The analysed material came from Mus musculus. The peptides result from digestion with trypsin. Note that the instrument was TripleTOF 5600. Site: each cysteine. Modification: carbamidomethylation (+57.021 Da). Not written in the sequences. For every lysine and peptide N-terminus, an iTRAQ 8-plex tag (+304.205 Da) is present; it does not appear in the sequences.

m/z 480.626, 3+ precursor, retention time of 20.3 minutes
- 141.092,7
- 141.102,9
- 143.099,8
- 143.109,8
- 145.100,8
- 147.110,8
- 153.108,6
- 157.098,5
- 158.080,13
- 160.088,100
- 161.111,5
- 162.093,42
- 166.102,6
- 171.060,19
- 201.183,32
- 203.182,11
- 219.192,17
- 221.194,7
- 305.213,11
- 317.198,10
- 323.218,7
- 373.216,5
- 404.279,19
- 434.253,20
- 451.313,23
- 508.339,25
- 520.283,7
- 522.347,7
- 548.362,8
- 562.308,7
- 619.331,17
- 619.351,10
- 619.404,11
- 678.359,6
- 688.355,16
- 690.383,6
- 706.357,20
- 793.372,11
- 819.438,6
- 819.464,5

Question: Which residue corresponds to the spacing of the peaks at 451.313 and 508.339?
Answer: Gap: 57.026 | Match: glycine (G) | Residue mass: 57.021

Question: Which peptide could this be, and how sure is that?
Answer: EQGSLLGK (confident)

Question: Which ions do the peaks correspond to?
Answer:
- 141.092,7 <none>
- 141.102,9 <none>
- 143.099,8 <none>
- 143.109,8 <none>
- 145.100,8 <none>
- 147.110,8 <none>
- 153.108,6 <none>
- 157.098,5 <none>
- 158.080,13 <none>
- 160.088,100 <none>
- 161.111,5 <none>
- 162.093,42 <none>
- 166.102,6 <none>
- 171.060,19 <none>
- 201.183,32 <none>
- 203.182,11 <none>
- 219.192,17 <none>
- 221.194,7 <none>
- 305.213,11 <whole tag>
- 317.198,10 <none>
- 323.218,7 <none>
- 373.216,5 <none>
- 404.279,19 <none>
- 434.253,20 <b1>
- 451.313,23 <y1>
- 508.339,25 <y2>
- 520.283,7 <none>
- 522.347,7 <none>
- 548.362,8 <none>
- 562.308,7 <b2>
- 619.331,17 <b3>
- 619.351,10 <none>
- 619.404,11 <none>
- 678.359,6 <none>
- 688.355,16 <b4-H2O>
- 690.383,6 <none>
- 706.357,20 <b4>
- 793.372,11 <none>
- 819.438,6 <none>
- 819.464,5 <b5>